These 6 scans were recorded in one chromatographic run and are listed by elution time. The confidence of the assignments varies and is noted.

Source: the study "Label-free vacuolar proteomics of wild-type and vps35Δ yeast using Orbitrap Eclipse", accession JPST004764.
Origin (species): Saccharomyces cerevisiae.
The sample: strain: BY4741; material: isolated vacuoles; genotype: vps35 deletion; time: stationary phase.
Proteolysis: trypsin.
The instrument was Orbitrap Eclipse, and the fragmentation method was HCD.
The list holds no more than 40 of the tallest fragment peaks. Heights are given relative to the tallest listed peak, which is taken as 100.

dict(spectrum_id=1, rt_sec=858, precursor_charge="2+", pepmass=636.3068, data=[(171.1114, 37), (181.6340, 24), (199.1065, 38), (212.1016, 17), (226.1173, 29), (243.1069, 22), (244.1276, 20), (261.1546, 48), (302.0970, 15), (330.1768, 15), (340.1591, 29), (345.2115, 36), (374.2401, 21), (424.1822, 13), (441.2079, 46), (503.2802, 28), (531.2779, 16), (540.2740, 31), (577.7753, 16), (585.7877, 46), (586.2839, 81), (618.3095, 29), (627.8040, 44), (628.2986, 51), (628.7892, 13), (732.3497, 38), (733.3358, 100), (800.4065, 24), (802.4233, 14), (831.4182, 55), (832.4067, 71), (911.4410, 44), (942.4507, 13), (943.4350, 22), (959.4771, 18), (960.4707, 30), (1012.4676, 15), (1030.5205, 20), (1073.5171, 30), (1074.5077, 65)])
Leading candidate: TPNQVNDELNK, 0.90
Elemental formula: C52H86N16O21
Bonds covered: 9 of 10
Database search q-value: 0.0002
Stretches of unproven order: N10-K11
Peak assignments:
y2	261.15
y3	374.24
y4	503.28
y5	618.31
y6	732.35
y7	831.42
y8	959.48
y9	1073.52
y10++	585.79
b2	199.11
b4	441.21
b5	540.27
y2-NH3	244.13
y8-NH3	942.45
b4-NH3	424.18
a2	171.11
prec-NH3++	627.80
int(PN)	212.10
int(NQ)	243.11
int(PNQ)	340.16

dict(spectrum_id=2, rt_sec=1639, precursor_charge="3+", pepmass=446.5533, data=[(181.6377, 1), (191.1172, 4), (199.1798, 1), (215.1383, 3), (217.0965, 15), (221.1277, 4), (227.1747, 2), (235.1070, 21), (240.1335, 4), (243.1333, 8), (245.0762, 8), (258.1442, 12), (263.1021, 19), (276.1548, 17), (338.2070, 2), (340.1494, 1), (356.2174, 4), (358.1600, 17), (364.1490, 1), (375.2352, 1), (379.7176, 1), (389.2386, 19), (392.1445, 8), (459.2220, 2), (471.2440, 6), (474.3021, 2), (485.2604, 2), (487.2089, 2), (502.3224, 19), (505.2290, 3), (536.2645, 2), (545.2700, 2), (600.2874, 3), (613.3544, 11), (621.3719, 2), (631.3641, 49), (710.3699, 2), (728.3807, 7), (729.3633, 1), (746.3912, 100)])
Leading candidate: TFESDHFVTVR, 0.85
Elemental formula: C60H88N16O19
Bonds covered: 5 of 10
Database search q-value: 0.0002
Stretches of unproven order: T1-F2, E3-D5, T9-R11
Peak assignments:
y3	375.24
y4	474.30
y5	621.37
y6++	379.72
y9++	545.27
y9-H2O++	536.26
a2	221.13

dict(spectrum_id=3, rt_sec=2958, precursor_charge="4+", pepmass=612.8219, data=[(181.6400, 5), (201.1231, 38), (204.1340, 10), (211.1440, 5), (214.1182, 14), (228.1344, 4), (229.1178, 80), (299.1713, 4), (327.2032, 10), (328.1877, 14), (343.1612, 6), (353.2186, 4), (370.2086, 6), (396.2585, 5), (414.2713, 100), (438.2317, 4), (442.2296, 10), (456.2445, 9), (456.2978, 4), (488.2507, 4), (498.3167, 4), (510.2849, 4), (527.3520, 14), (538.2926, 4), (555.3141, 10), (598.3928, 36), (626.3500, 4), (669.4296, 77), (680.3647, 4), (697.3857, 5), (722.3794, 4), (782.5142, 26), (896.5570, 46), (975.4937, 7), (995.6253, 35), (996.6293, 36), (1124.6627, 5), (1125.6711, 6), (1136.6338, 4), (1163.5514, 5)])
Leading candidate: unknown

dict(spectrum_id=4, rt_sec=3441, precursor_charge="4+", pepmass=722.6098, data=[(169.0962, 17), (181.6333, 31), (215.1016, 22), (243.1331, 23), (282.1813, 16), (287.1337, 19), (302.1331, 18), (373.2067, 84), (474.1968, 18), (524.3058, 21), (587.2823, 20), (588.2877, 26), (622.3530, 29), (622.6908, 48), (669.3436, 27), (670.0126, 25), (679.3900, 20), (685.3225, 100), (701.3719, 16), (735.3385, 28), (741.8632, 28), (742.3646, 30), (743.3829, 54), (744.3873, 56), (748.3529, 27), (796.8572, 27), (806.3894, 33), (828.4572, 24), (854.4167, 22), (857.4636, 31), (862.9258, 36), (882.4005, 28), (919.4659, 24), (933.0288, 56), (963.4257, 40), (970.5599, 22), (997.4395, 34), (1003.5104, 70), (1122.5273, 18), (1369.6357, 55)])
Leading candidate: VDSFTNAFPAILEIPSK[+57.0215]DHPYDPEK, 0.35
Peak assignments:
y3	373.21
y6	748.35
y11	1369.64
y11++	685.32
y12++	741.86
y13++	806.39
y14++	862.93
y15++	919.47
y17++	1003.51
y17+++	669.34
b2	215.10
b3	302.13
b7	735.34
b8	882.40
y14-NH3++	854.42
int(PA)	169.10
int(LE)	243.13
int(PAI)	282.18
int(TNA)	287.13
int(PAILE)	524.31
y12++ isotope	742.36

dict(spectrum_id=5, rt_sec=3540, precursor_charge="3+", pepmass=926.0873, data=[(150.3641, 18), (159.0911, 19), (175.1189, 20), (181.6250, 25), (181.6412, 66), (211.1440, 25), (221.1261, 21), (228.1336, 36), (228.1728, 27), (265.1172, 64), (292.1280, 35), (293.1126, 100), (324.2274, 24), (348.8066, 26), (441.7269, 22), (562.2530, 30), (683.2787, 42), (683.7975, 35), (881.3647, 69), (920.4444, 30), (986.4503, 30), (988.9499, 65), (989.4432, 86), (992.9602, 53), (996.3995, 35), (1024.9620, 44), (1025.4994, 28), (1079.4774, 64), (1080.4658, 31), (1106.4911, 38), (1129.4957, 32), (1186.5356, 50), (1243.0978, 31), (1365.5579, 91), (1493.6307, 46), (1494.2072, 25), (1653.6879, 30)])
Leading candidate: YELNVWLDLHGAPGSQN[+0.9840]GFDNSGER, 0.90
Elemental formula: C121H174N34O42
Bonds covered: 9 of 24
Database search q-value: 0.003
Stretches of unproven order: Y1-E2, L3-V5, L7-H10, G11-A12, P13-Q16, G18-D20, N21-E24
Peak assignments:
y1	175.12
y5	562.25
y8	881.36
y9	996.40
y13	1365.56
y13++	683.28
y15	1493.63
y19++	986.45
y20++	1079.48
b2	293.11
a2	265.12
int(LN)	228.13
immonium W	159.09

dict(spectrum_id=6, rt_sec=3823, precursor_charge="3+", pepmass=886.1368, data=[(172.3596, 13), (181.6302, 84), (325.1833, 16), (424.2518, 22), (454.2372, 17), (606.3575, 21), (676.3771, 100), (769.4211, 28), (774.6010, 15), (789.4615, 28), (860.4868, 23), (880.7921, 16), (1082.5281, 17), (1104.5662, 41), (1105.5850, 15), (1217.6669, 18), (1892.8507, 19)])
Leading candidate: PINVYSIPELNQALDEALPSVFAR, 0.90
Elemental formula: C121H190N30O37
Bonds covered: 7 of 23
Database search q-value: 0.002
Stretches of unproven order: P1-N3, Y5-A13, D15-E16, P19-R24
Peak assignments:
y6	676.38
y7	789.46
y8	860.49
y10	1104.57
y11	1217.67
b3	325.18
b4	424.25
b7-H2O	769.42